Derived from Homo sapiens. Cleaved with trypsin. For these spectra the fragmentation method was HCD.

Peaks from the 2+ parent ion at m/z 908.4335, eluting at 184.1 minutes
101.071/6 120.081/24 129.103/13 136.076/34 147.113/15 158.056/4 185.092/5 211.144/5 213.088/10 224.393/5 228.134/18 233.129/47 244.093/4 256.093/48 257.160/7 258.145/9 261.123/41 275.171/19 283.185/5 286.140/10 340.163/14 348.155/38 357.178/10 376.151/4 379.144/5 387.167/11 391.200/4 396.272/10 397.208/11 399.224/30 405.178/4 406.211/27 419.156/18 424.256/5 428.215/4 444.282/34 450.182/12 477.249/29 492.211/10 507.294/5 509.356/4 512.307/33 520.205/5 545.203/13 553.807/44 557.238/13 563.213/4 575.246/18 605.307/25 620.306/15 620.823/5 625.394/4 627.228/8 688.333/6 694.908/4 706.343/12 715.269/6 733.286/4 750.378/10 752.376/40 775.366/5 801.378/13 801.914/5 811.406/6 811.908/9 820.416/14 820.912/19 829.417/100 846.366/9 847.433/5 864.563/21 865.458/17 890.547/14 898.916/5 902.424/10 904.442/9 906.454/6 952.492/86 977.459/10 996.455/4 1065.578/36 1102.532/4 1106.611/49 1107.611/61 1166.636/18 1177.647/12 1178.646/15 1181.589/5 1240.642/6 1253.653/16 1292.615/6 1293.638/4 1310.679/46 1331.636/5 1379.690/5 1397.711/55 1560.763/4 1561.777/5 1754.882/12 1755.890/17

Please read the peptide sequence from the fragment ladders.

The uncharged mass of the precursor at m/z 908.4335 (2+) is 1814.852 Da.

We read the y series from the C-terminus, starting from water plus a proton (19.018):
y1 147.113: +128.095 = K
y2 275.171: +128.058 = Q
y3 406.211: +131.040 = M
y4 477.249: +71.038 = A
y5 605.307: +128.058 = Q
y6 752.376: +147.069 = F
y7 865.458: +113.082 = L/I
y8 952.492: +87.034 = S
y9 1065.578: +113.086 = L/I
y11 1253.653: +188.075 = possibly G + M, or S + T
y12 1310.679: +57.026 = G
y13 1397.711: +87.032 = S
y14 1560.763: +163.052 = Y
The whole peptide (MH+) lies 255.10 above the last y ion, matching a gap, not read here

Start at 1.007 (a proton) and follow the b series from the N-terminus:
b? 256.093: +255.086 = a gap, not read here
b? 419.156: +163.063 = Y
b? 563.213: +144.057 = possibly G + S

These singly charged ions give only part of the sequence: <gap 255.086>YSG<gap 188.075>LSLFQAMQK. Mass does not tell L from I, so L stands for either.

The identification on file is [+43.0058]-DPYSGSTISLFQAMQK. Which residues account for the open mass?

- [+43.0058]-DP: calculated 255.086, observed 255.086
- ST: calculated 188.080, observed 188.075
Whole peptide: calculated 1814.851 Da, measured 1814.852.

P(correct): 99%
Peak assignments:
101.071	immonium Q
120.081	immonium F
129.103	y1-H2O
136.076	immonium Y
147.113	y1
233.129	internal PY-CO
256.093	b2
257.160	y2-H2O
258.145	y2-NH3
261.123	internal PY
275.171	y2
348.155	internal PYS
405.178	internal PYSG
406.211	y3
419.156	b3
477.249	y4
492.211	internal PYSGS
545.203	b5-H2O
563.213	b5
605.307	y5
752.376	y6
820.416	y15-H2O++
820.912	y15-H2O++ isotope
829.417	y15++
846.366	b8-H2O
865.458	y7
952.492	y8
1065.578	y9
1253.653	y11
1310.679	y12
1379.690	y13-H2O
1397.711	y13
1560.763	y14
1561.777	y14 isotope